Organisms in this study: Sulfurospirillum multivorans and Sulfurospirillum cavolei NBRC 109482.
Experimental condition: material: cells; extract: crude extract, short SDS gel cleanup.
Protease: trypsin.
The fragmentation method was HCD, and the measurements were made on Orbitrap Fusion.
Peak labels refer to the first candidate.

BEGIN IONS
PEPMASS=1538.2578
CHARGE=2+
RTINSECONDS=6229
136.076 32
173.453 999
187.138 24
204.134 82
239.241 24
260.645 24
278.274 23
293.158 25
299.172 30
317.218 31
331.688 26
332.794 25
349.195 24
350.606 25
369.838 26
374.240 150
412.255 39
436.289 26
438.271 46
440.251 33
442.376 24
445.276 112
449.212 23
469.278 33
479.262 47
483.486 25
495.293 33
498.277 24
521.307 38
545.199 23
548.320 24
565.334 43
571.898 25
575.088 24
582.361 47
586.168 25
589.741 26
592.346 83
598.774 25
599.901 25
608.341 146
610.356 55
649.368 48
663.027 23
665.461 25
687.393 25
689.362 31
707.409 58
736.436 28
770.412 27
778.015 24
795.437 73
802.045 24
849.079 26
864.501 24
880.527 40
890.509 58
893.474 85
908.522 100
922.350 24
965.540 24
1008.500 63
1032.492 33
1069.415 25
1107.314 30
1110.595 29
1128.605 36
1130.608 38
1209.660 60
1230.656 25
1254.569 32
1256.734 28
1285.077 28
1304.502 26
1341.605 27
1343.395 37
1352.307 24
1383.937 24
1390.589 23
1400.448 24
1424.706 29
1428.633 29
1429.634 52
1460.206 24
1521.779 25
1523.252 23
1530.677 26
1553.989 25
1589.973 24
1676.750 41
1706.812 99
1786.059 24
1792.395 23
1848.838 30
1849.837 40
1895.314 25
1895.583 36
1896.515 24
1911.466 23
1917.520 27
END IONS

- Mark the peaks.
  204.134 (y2 +GK), 317.218 (y3 +L), 374.240 (y4 +G), 445.276 (y5 +A), 608.341 (y6 +Y), 707.409 (y7 +V), 893.474 (y9 +GE), 1008.500 (y10 +D), 1254.569 (y12 +MD), 1341.605 (y13 +S), 1428.633 (y14 +S), 1676.750 (y16 +FT), 1848.838 (y18 +TA), 440.251 (b5), 610.356 (b7 +GL), 795.437 (b9 +GQ), 908.522 (b10 +L), 965.540 (b11 +G), 1128.605 (b12 +Y), 479.262 (b6-H2O), 592.346 (b7-H2O), 649.368 (b8-H2O), 890.509 (b10-H2O), 1110.595 (b12-H2O), 1209.660 (b13-H2O), 412.255 (a5), 582.361 (a7), 880.527 (a10), 299.172 (int(LGQ)), 438.271 (int(PLGLG)), 136.076 (imm Y), 1849.837 (y18 13C)

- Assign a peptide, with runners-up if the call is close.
  #1 ATGPLGLGQLGYVTAFTSSMDDGEVYAGLGK, 0.99